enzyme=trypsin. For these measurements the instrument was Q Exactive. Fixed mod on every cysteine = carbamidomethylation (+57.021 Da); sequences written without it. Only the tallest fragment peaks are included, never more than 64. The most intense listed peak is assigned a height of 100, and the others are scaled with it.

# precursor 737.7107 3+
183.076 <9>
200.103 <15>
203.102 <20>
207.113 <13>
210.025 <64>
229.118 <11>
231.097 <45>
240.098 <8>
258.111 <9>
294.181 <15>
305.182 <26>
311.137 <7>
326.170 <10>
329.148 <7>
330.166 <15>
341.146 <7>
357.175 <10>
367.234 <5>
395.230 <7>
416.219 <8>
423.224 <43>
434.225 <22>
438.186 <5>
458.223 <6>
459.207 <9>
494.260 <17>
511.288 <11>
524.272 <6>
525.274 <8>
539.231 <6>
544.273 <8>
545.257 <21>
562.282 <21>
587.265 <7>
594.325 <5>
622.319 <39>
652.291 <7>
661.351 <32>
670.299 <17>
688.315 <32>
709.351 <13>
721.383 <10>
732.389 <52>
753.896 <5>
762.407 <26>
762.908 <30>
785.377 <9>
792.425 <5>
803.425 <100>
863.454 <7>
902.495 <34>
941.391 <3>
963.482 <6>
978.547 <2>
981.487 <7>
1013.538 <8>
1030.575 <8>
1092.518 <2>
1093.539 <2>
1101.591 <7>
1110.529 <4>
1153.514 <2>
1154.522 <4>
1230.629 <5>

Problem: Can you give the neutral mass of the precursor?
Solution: The neutral mass is 2210.110 Da, from (m/z − 1.00728) × 3.

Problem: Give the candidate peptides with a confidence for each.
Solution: TEVEQTPPVEAQVAAVQEGTK
Confidence: confident

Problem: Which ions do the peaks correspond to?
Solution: 200.103 -> internal AQ; 203.102 -> a2; 229.118 -> internal EV; 231.097 -> b2; 240.098 -> internal EQ-H2O; 258.111 -> internal EQ; 294.181 -> internal PPV; 305.182 -> y3; 311.137 -> internal EAQ-H2O; 326.170 -> internal PVE; 329.148 -> internal EAQ; 330.166 -> b3; 357.175 -> internal VEQ; 395.230 -> internal TPPV; 423.224 -> internal PPVE; 434.225 -> y4; 458.223 -> internal VEQT; 459.207 -> b4; 494.260 -> internal PPVEA; 544.273 -> y5-H2O; 545.257 -> y5-NH3; 562.282 -> y5; 587.265 -> b5; 622.319 -> internal PPVEAQ; 661.351 -> y6; 670.299 -> b6-H2O; 688.315 -> b6; 732.389 -> y7; 753.896 -> y15-NH3²⁺; 762.407 -> y15²⁺; 762.908 -> y15²⁺ M+1; 803.425 -> y8; 902.495 -> y9; 963.482 -> b9-H2O; 981.487 -> b9; 1092.518 -> b10-H2O; 1101.591 -> y11; 1110.529 -> b10; 1230.629 -> y12

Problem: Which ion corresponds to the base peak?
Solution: Ion y8 is the peak at m/z 803.425: the last 8 residues (AAVQEGTK), charge 1+.